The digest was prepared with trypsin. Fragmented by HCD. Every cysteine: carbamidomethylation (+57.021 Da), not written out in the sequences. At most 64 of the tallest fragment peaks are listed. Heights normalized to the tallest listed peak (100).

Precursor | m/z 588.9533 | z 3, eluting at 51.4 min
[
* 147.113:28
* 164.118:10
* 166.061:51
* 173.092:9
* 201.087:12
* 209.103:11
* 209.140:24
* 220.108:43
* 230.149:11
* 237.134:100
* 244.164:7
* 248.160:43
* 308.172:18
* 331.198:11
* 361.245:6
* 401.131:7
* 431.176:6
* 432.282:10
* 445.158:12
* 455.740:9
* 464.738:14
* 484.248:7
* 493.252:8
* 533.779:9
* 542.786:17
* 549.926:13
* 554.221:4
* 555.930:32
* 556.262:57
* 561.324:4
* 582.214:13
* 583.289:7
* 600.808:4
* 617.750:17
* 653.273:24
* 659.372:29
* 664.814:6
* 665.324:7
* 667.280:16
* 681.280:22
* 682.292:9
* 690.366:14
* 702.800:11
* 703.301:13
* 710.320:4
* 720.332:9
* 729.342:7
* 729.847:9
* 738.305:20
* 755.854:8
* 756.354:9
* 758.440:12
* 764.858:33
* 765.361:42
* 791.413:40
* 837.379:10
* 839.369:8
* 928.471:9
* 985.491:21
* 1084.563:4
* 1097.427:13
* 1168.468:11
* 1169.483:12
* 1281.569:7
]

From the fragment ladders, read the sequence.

Converting the precursor at m/z 588.9533 (3+) to neutral mass gives 1763.838 Da.

y-ion ladder, read starting at the C-terminus, from H2O plus a proton (19.018):
y1 147.113: +128.095 = K
y2 248.160: +101.047 = T
y3 361.245: +113.085 = L/I
y4 432.282: +71.037 = A
y5 561.324: +129.042 = E
y6 690.366: +129.042 = E
y7 791.413: +101.047 = T
y8 928.471: +137.058 = H
y9 985.491: +57.020 = G
y10 1084.563: +99.072 = V
Between the last y ion and the whole peptide (MH+): 680.28 = a gap, not read here

b ladder (N-terminus first), start = proton (1.007):
b2 237.134: +236.127 = a gap, perhaps H + V
b3 308.172: +71.038 = A
b ion 681.280: +373.108 = a gap, not read here
b ion 837.379: +156.099 = a gap, perhaps R, or G + V

These steps get as far as <gap 236.127>A<gap 373.108>VGHTEEALTK, leaving the gaps open. Each L may be isoleucine.

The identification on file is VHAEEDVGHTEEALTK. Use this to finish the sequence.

The gap of 236.127 is VH, calculated 236.127.
The gap of 373.108 is EED, calculated 373.112.
Its calculated mass is 1763.833 Da, and the precursor gives 1763.838.

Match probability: 0.99
Assignments:
147.113,y1
173.092,int. AE-CO
201.087,int. AE
209.103,int. HA
209.140,a2
230.149,y2-H2O
237.134,b2
248.160,y2
308.172,b3
361.245,y3
431.176,int. TEEA
432.282,y4
445.158,int. AEED
455.740,y8-H2O^2+
464.738,y8^2+
484.248,y9-H2O^2+
493.252,y9^2+
533.779,y10-H2O^2+
542.786,y10^2+
555.930,y15^3+
556.262,y15^3+ iso1
561.324,y5
664.814,y12^2+
667.280,b12^2+
681.280,b6
690.366,y6
702.800,b13^2+
703.301,b13^2+ iso1
720.332,y13-H2O^2+
729.342,y13^2+
729.847,y13^2+ iso1
755.854,y14-H2O^2+
756.354,y14-NH3^2+
764.858,y14^2+
765.361,y14^2+ iso1
791.413,y7
837.379,b8
928.471,y8
985.491,y9
1084.563,y10